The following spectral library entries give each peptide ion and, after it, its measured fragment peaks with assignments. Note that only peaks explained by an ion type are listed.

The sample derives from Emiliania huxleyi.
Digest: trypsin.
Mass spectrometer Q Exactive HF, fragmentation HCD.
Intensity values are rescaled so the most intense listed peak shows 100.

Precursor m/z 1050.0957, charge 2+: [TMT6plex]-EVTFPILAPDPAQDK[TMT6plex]
120.0812 5 imm F
141.1024 3 internal AP-CO
169.0974 5 internal AP
183.1495 17 internal PI-CO
185.0923 3 internal PD-CO
211.1445 13 internal PI
213.0872 8 internal PD
230.1705 100 intact tag
282.1815 2 internal LAP
297.1561 5 internal PAQ
324.2286 7 internal PIL
331.2180 38 a1
358.2109 2 internal FPI
359.2131 86 b1
376.2761 83 y1
395.2661 2 internal PILA
412.1836 6 internal DPAQ
430.2867 28 a2
458.2816 60 b2
473.2939 2 y2-H2O
491.3032 14 y2
531.3344 8 a3
541.3187 36 b3-H2O
559.3294 54 b3
602.3350 3 y3-NH3
619.3610 10 y3
678.4027 22 a4
688.3871 13 b4-H2O
706.3979 26 b4
787.4517 55 y5
803.4514 3 b5
888.5382 2 a6
916.5336 11 b6
999.5319 13 y7
1029.6189 7 b7
1070.5718 2 y8
1100.6554 3 b8
Match confidence: very high

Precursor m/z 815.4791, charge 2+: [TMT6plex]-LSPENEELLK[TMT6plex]
102.0553 1 imm E
185.0919 1 internal SP
199.1079 2 internal PE-CO
226.0825 1 internal EN-H2O
227.1026 4 internal PE
230.1704 100 intact tag
244.0927 1 internal EN
315.2596 21 a1
341.1461 2 internal PEN
343.2544 26 b1
373.1355 1 internal ENE
376.2760 33 y1
402.2911 10 a2
412.2757 3 b2-H2O
430.2866 24 b2
489.3602 13 y2
599.2311 1 internal PENEE
602.4443 8 y3
628.3867 1 a4
656.3826 3 b4
731.4858 4 y4
770.4272 1 b5
806.9690 1 p-NH3++
860.5282 3 y5
899.4681 4 b6
957.5457 1 y6-NH3
974.5714 2 y6
1028.5100 7 b7
1200.6661 4 y8
1287.6899 1 y9
Match confidence: very high

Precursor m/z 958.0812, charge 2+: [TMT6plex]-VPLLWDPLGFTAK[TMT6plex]
120.0812 6 imm F
159.0918 2 imm W
230.1705 100 intact tag
268.1660 3 internal PLG
301.2440 28 a1
324.2285 5 internal PLL
326.1714 1 internal DPL
329.2389 28 b1
376.2761 17 y1
415.1983 2 internal LWD
426.2918 3 b2
447.3130 7 y2
511.3804 3 a3
539.3763 6 b3
548.3608 5 y3
625.3350 3 internal PLLWD
652.4603 3 b4
752.4518 4 y5
953.5663 3 b6
962.5877 16 y7
Match confidence: very high